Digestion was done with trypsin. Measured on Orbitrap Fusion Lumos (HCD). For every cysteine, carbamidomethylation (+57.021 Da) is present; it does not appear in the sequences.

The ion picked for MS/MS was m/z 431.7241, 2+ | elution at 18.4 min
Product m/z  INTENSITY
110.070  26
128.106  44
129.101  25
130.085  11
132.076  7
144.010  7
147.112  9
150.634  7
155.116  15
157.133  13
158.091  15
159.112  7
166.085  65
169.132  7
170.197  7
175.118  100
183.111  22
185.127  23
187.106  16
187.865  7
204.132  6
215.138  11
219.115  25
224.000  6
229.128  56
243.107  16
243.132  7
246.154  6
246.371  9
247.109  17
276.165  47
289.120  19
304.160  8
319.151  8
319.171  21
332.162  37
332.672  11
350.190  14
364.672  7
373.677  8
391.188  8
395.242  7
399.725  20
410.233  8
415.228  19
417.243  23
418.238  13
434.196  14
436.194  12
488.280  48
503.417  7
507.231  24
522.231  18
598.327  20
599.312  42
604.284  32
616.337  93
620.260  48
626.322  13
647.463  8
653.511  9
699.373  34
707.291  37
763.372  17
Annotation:
175.118,y1
304.160,y2
417.243,y3
488.280,y4
616.337,y5
763.372,y6
247.109,b2
158.091,y1-17
598.327,y5-18
599.312,y5-17
699.373,y6-64
373.677,y6-17^2
183.111,b2-64
219.115,a2
399.725,p-64^2
Suggested sequence: VM[+15.9949]QALER
ID confidence: confident
Other contenders: n/a
Modified residues: oxidation on M2
Formula: C35H63N11O12S
Theoretical neutral mass: 861.4378 Da
Share of listed intensity explained: 37%
Bond coverage: 6 of 6
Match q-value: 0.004
Residues whose order the peaks leave open: none